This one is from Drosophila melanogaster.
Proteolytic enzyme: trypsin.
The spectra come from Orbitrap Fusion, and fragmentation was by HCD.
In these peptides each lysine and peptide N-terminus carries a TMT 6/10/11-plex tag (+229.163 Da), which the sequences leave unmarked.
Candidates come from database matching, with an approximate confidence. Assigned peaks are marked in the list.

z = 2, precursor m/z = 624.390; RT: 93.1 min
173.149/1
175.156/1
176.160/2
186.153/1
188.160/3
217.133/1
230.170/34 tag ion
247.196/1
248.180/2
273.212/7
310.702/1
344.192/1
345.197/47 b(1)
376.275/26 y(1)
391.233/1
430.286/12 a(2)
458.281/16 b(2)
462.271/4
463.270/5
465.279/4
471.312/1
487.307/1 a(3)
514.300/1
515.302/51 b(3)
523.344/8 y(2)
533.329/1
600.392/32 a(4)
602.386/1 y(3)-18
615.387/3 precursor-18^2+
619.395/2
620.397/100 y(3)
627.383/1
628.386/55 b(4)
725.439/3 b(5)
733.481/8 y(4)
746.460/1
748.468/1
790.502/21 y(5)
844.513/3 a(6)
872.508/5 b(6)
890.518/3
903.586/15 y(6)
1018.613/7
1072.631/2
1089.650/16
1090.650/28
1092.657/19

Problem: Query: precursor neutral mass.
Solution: 1246.765 Da, the result of (m/z minus 1.00728) times 2.

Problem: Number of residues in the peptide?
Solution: It has 7 residues.

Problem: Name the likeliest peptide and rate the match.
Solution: DIGLPFK
Assignment confidence: secure, 99%

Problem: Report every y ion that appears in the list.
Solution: y1, y2, y3, y4, y5 and y6.

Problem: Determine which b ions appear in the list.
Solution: b1, b2, b3, b4, b5 and b6.